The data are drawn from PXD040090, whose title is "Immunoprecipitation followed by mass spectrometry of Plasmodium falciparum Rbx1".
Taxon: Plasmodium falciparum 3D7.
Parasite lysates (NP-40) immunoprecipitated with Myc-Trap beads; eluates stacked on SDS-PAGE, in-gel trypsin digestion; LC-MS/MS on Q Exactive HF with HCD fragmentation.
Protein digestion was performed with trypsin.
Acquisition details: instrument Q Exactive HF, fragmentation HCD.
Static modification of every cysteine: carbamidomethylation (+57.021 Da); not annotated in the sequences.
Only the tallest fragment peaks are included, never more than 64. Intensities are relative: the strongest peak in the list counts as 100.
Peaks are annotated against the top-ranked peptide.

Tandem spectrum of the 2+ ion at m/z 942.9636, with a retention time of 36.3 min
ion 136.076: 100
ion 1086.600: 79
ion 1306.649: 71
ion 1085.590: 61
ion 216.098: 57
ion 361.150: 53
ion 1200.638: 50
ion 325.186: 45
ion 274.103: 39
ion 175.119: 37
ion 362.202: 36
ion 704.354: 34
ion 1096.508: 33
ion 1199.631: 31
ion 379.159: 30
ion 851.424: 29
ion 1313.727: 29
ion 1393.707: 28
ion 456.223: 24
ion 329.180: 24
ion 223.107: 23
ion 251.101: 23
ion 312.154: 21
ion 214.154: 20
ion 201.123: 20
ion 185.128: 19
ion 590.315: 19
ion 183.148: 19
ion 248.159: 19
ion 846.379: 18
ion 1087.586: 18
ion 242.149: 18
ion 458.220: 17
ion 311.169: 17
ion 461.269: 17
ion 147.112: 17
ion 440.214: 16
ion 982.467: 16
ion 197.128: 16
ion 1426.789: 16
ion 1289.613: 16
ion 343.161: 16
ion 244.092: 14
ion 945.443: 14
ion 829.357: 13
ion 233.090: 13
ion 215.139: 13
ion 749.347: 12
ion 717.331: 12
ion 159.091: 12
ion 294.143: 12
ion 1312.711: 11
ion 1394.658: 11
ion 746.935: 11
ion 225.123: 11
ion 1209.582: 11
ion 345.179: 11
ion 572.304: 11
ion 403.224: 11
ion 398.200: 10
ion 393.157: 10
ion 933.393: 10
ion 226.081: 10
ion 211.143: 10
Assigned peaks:
y1: 147.112
y2: 248.159
y3: 362.202
y4: 461.269
y5: 590.315
y6: 704.354
y7: 851.424
y8: 982.467
y9: 1096.508
y10: 1209.582
y11: 1306.649
b2: 251.101
b3: 379.159
y3-NH3: 345.179
y5-H2O: 572.304
y11-NH3: 1289.613
b2-H2O: 233.090
b3-H2O: 361.150
a2: 223.107
int SQL-H2O: 311.169
int PLN: 325.186
int SQL: 329.180
int NEV: 343.161
int NMF: 393.157
int PLNM: 456.223
int PLNMFN: 717.331
imm. Y: 136.076
Peptide call: YSQLSPLNMFNEVNTK
Reliability: 99%
Close rivals: none
PTMs: none; Chemical formula: C83H129N21O27S; Error: +2.1 ppm; Explained intensity: 47%; Backbone bonds with an ion: 13 of 15; Protein's organism: Plasmodium falciparum; Order taken from the database: Y1-S2, L4-S5